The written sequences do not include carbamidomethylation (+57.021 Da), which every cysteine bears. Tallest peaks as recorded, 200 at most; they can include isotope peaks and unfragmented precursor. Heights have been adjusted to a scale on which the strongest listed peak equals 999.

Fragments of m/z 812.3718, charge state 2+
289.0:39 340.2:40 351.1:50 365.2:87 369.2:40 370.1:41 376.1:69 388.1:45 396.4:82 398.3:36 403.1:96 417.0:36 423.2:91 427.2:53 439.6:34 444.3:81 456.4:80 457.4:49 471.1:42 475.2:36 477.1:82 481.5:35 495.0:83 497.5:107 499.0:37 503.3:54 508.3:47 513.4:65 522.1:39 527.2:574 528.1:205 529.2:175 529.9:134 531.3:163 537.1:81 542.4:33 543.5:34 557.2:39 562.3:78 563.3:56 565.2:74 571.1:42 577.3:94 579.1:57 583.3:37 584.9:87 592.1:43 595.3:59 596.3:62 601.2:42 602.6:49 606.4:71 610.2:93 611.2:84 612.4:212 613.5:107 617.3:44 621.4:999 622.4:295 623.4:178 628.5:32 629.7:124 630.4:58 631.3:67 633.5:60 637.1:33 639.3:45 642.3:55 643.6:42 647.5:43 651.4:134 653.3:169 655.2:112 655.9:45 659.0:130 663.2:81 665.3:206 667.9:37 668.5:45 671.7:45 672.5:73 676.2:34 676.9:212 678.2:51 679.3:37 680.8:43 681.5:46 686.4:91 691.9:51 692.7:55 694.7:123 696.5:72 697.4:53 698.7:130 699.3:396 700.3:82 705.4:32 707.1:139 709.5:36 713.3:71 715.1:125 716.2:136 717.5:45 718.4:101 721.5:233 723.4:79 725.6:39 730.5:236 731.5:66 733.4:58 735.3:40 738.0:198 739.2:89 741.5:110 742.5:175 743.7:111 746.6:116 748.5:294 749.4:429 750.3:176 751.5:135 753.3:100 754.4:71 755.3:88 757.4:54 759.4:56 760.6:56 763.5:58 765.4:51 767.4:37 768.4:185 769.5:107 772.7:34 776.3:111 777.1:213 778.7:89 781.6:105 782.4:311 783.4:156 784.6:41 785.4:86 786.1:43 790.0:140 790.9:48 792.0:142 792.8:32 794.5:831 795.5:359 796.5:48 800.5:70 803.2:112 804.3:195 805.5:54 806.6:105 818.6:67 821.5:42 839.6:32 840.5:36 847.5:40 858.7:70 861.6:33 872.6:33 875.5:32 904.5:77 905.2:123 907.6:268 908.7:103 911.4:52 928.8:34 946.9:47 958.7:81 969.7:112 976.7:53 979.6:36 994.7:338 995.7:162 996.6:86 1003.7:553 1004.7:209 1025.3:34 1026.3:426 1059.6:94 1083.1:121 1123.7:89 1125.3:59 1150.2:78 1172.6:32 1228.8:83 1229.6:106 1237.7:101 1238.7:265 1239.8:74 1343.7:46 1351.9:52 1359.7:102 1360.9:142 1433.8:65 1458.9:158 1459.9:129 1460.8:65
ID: DASINESTGKPQMVM[+15.9949] (leaning, 75%) / DASINESTGKPQM[+15.9949]VM (doubtful, 20%)
Precursor neutral mass: 1622.729 Da
Fragment matches for the leading candidate:
396.4 → y3
612.4 → b6-H2O
613.5 → b6-H2O 13C
621.4 → y5
622.4 → y5 13C
630.4 → b6
717.5 → b7
749.4 → y6
750.3 → y6 13C
800.5 → b8-H2O
806.6 → y7
818.6 → b8
875.5 → b9
907.6 → y8
908.7 → y8 13C
994.7 → y9
995.7 → y9 13C
1003.7 → b10
1004.7 → b10 13C
1123.7 → y10
1228.8 → b12
1237.7 → y11
1359.7 → b13
1458.9 → b14
1459.9 → b14 13C

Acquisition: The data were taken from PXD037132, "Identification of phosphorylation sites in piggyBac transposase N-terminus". The origin of the sample is Homo sapiens. Recorded for this sample: material: purified piggyBac transposase (excised gel band); extract: in-gel AspN digest. Instrument = LTQ Orbitrap Velos. MS2 resolution: low (0.5 m/z tolerance).